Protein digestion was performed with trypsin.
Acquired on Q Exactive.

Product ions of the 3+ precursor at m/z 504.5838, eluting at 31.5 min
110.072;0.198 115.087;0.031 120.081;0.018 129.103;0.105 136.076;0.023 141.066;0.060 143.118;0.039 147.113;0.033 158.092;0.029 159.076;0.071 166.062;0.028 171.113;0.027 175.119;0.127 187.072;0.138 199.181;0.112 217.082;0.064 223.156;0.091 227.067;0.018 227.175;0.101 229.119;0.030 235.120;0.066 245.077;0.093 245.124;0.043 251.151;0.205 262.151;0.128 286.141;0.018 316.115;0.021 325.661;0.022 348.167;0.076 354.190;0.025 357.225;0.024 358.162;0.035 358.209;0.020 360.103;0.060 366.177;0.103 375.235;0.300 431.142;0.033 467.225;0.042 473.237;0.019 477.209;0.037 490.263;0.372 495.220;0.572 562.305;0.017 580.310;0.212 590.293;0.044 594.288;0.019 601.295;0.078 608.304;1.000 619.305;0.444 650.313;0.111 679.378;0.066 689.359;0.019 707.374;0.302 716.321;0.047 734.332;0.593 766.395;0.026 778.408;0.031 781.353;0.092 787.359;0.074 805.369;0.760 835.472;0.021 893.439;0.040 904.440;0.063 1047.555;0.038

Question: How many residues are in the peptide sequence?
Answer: 13 amino acid residues.

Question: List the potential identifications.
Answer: HLDELVADEDLSR
Confidence in the match: 99%

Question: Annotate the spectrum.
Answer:
175.119 → y1 +R
262.151 → y2 +S
375.235 → y3 +L
490.263 → y4 +D
619.305 → y5 +E
734.332 → y6 +D
805.369 → y7 +A
904.440 → y8 +V
251.151 → b2 +HL
366.177 → b3 +D
495.220 → b4 +E
608.304 → b5 +L
707.374 → b6 +V
354.190 → b6 2+
778.408 → b7 +A
893.439 → b8 +D
158.092 → y1-NH3
245.124 → y2-NH3
357.225 → y3-H2O
358.209 → y3-NH3
473.237 → y4-NH3
601.295 → y5-H2O
716.321 → y6-H2O
787.359 → y7-H2O
348.167 → b3-H2O
477.209 → b4-H2O
590.293 → b5-H2O
689.359 → b6-H2O
223.156 → a2
467.225 → a4
580.310 → a5
679.378 → a6
143.118 → internal VA-CO
159.076 → internal AD-CO
171.113 → internal VA
187.072 → internal AD
217.082 → internal DE-CO
227.067 → internal DE-H2O
229.119 → internal LD
245.077 → internal DE
286.141 → internal VAD
316.115 → internal ADE
358.162 → internal LDE
360.103 → internal DED
431.142 → internal ADED
110.072 → imm(H)

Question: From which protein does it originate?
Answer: ATP-dependent protease ATPase subunit HslU (hslU, Q7MYC1), residues 428 to 440.

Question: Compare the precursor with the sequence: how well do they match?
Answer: The theoretical m/z is 504.5827, which gives an error of +2.1 ppm.